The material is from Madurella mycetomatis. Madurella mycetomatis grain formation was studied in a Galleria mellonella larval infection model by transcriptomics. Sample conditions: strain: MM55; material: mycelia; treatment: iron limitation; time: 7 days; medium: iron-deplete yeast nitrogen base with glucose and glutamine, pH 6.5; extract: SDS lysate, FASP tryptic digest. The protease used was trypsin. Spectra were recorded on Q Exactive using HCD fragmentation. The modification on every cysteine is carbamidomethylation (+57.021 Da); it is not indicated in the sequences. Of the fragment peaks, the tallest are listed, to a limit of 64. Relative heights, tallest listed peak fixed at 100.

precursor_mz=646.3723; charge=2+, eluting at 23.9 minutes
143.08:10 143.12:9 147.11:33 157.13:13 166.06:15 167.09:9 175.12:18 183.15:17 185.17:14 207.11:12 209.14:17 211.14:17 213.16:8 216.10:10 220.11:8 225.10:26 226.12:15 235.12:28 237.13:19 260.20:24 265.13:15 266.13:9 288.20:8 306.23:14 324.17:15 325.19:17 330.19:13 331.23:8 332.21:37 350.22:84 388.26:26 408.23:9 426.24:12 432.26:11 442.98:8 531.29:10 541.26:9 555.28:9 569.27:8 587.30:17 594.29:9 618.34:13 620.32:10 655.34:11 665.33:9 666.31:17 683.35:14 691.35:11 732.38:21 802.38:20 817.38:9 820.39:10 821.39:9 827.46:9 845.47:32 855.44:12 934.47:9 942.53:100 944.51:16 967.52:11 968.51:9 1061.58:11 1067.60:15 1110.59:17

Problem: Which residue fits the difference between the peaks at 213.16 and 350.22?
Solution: The gap amounts to 137.06; the matching residue is histidine (H) at residue mass 137.06.

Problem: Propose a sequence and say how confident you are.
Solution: IVHPLNTEGALK
Estimated confidence: very high, 99%

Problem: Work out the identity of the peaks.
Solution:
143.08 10 none
143.12 9 none
147.11 33 y1+
157.13 13 none
166.06 15 none
167.09 9 none
175.12 18 none
183.15 17 int. PL-CO
185.17 14 a2+
207.11 12 none
209.14 17 int. VH-CO
211.14 17 int. PL
213.16 8 b2+
216.10 10 int. NT
220.11 8 none
225.10 26 none
226.12 15 none
235.12 28 int. HP
237.13 19 int. VH
260.20 24 y2+
265.13 15 none
266.13 9 none
288.20 8 none
306.23 14 none
324.17 15 none
325.19 17 int. PLN
330.19 13 none
331.23 8 y3+
332.21 37 b3-H2O+
350.22 84 b3+
388.26 26 y4+
408.23 9 none
426.24 12 int. PLNT
432.26 11 none
442.98 8 none
531.29 10 y10-H2O++
541.26 9 none
555.28 9 int. PLNTE
569.27 8 none
587.30 17 none
594.29 9 none
618.34 13 y6+
620.32 10 none
655.34 11 none
665.33 9 none
666.31 17 none
683.35 14 none
691.35 11 none
732.38 21 y7+
802.38 20 none
817.38 9 none
820.39 10 none
821.39 9 none
827.46 9 y8-H2O+
845.47 32 y8+
855.44 12 none
934.47 9 none
942.53 100 y9+
944.51 16 none
967.52 11 none
968.51 9 none
1061.58 11 y10-H2O+
1067.60 15 none
1110.59 17 none

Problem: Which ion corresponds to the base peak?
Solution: mz=942.53; ion=y9+; description=the last 9 residues (PLNTEGALK), charge 1+

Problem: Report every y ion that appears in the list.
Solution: y1, y2, y3, y4, y6, y7, y8 and y9.